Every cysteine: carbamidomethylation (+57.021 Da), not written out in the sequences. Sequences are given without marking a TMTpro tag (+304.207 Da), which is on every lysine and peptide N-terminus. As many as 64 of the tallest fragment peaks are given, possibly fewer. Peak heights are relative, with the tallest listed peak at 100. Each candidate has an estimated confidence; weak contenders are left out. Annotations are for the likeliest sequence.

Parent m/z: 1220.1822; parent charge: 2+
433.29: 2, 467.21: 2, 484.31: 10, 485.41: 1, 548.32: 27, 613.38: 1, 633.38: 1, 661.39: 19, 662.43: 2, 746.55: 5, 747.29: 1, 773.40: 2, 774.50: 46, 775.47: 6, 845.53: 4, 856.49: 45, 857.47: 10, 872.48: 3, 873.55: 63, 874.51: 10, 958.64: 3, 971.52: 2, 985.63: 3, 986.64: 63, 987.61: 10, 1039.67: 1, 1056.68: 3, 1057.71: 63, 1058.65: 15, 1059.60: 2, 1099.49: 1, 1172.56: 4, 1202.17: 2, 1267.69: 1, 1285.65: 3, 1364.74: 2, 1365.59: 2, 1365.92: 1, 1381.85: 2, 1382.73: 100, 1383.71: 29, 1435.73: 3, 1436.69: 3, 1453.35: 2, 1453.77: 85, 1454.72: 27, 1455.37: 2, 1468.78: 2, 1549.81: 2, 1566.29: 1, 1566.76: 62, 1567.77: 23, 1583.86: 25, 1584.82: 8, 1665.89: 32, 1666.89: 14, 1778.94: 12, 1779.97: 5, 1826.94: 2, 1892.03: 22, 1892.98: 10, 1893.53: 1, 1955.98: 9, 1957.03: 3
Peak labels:
y4	484.31
y5	613.38
y7	856.49
y8	971.52
y10	1172.56
y11	1285.65
y12	1382.73
y13	1453.77
y14	1566.76
y15	1665.89
y16	1778.94
y17	1892.03
b2	433.29
b3	548.32
b4	661.39
b5	774.50
b6	873.55
b7	986.64
b8	1057.71
b11	1381.85
b13	1583.86
b15	1826.94
b16	1955.98
y13-H2O	1435.73
y13-NH3	1436.69
y14-NH3	1549.81
b8-H2O	1039.67
a5	746.55
a6	845.53
a7	958.64
y4 iso1	485.41
b4 iso1	662.43
b5 iso1	775.47
y7 iso1	857.47
b6 iso1	874.51
b7 iso1	987.61
y12 iso1	1383.71
y13 iso1	1454.72
y14 iso1	1567.77
b13 iso1	1584.82
y15 iso1	1666.89
y16 iso1	1779.97
y17 iso1	1892.98
b16 iso1	1957.03
Sequence: GADLLVIAPLNSDGWEPVLR, 0.99
Modifications: only the fixed ones; Formula: C105[13C]7H180N26[15N]2O32; Mass error: +0.2 ppm; Backbone bonds with an ion: 14 of 19; From protein: Ribose ABC transport system, periplasmic ribose-binding protein RbsB (KY5_7372c, A0A291QKP0); Location: 129-148; Protein's organism: Streptomyces formicae; Observed mass: 2438.350 Da; Order not fixed by the main ion series: G1-A2, G14-W15, P17-R20

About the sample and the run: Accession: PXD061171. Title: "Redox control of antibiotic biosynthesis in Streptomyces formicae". The sample originates from Streptomyces formicae. Sample details: material: whole-cell biomass; medium: SFM agar; time: 5 days growth. The protease here was trypsin. Acquired on Orbitrap Eclipse with CID. Low-resolution MS/MS; allow 0.5 m/z on fragment masses.